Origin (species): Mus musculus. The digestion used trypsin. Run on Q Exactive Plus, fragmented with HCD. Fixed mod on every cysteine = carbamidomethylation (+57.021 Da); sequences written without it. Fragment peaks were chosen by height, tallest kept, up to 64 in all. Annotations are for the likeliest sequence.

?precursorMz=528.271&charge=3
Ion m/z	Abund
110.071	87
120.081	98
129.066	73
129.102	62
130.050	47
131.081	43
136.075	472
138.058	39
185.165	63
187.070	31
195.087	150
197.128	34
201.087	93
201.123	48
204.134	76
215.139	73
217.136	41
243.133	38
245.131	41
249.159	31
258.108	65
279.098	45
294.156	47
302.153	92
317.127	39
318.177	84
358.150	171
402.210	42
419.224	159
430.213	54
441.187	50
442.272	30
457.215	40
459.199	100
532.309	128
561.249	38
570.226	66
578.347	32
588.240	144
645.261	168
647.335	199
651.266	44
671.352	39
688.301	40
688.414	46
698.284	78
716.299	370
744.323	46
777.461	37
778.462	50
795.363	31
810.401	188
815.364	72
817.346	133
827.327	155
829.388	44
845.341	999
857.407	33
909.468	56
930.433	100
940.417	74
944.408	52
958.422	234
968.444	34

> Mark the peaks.
129.066 b2 | 129.102 y1-18 | 136.075 imm Y | 204.134 y2 | 302.153 int. MGI | 317.127 b4 | 318.177 y3 | 419.224 y4 | 430.213 b5 | 532.309 y5 | 561.249 b6 | 647.335 y6 | 810.401 y7 | 909.468 y8

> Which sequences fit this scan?
1. GAMGIMLVYDITNGK (99%)

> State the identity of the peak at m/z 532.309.
Assignment for m/z 532.309: y5, i.e. the last 5 residues (ITNGK), charge 1+.

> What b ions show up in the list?
b2, b4, b5 and b6.

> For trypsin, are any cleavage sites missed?
None were missed.

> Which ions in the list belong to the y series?
y2, y3, y4, y5, y6, y7 and y8.